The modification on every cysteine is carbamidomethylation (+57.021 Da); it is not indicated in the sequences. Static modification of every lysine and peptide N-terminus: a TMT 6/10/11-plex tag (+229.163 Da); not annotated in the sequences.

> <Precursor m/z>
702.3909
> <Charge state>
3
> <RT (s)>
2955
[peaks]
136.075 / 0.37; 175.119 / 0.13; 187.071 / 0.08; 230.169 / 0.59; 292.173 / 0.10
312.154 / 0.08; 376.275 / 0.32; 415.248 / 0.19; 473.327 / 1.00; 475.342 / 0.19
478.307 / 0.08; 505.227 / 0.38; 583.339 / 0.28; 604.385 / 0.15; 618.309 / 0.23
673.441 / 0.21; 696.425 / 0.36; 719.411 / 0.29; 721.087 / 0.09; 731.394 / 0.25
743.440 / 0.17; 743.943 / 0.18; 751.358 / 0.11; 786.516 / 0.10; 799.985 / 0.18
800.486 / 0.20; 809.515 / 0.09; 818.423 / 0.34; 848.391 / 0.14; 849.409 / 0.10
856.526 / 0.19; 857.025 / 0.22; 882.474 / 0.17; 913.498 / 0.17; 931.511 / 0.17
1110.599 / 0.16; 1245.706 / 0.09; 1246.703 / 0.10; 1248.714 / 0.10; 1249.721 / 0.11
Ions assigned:
376.275: y1+ +K
475.342: y2+ +V
604.385: y3+ +E
719.411: y4+ +N(deam)
882.474: y5+ +Y
415.248: b2+ +GQ
583.339: b4+ +PA
696.425: b5+ +I
809.515: b6+ +I
1110.599: b9+ +DGE
136.075: Y immonium
230.169: tag ion
Ranking:
1. GQPAIIDGELYN(deam)EVK | 0.99
Mods: deamidation on N12 | Calculated mass: 2104.1458 Da | Error: +2.4 ppm | Share of listed intensity explained: 37% | Source protein: Nuclear migration protein nudC (NUDC, Q9Y266) | Stretches of unproven order: G1-Q2, P3-A4, D7-E9

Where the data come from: Source species: Homo sapiens. Sample conditions: strain: SaOS-2; material: osteosarcoma cells; tmt mix: MST4 overexpression and empty vector control, three replicates each. Proteins were digested with trypsin. Acquired on Orbitrap Fusion with HCD.